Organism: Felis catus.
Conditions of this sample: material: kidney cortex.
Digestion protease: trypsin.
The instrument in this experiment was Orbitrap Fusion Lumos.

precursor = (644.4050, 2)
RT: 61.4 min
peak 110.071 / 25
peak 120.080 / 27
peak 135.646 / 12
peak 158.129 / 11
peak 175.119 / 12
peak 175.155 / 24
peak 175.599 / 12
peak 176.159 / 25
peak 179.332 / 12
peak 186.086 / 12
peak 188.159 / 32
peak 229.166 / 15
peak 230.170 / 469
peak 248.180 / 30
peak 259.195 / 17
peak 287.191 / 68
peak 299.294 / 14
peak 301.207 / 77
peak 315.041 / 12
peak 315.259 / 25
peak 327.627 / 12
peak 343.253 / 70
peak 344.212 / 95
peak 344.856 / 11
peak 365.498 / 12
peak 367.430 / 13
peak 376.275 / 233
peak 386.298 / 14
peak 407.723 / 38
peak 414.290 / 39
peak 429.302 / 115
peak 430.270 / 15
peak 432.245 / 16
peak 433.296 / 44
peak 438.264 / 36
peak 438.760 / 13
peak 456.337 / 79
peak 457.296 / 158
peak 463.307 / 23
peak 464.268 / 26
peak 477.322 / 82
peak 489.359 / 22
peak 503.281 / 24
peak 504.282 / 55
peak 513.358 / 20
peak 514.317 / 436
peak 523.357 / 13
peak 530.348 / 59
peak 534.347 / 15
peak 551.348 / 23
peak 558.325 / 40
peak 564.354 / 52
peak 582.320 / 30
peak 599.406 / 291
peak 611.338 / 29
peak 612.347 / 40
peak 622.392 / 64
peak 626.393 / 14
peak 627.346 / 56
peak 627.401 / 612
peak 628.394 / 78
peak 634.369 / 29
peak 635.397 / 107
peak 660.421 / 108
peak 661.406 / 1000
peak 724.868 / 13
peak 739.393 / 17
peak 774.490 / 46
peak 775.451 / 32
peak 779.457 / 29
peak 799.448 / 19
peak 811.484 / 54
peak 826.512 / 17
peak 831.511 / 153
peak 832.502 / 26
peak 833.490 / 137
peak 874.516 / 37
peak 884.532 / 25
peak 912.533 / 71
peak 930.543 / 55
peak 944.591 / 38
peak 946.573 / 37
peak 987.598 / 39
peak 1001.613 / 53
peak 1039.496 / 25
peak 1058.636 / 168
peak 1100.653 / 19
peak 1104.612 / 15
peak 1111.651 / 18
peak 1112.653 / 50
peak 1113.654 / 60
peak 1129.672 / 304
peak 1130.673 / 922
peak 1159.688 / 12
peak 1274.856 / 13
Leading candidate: (tmt)-GGLGLPSTK(tmt) (high, 99%)
Mods: a TMT 6/10/11-plex tag on the N-terminus and a TMT 6/10/11-plex tag on K9 | Molecular formula: C52[13C]8H104N12[15N]2O16 | Matched intensity: 54% | Bond coverage: 8 of 8 | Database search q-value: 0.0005 | Protein's organism: Felis catus | Measured neutral mass: 1286.795 Da
Fragment assignments:
230.17 cleaved tag
259.20 a1
287.19 b1
344.21 b2
376.28 y1
429.30 a3
457.30 b3
477.32 y2
514.32 b4
564.35 y3
599.41 a5
627.40 b5
635.40 precursor-H2O++
661.41 y4
774.49 y5
811.48 b7
831.51 y6
884.53 a8
912.53 b8
944.59 y7
1001.61 y8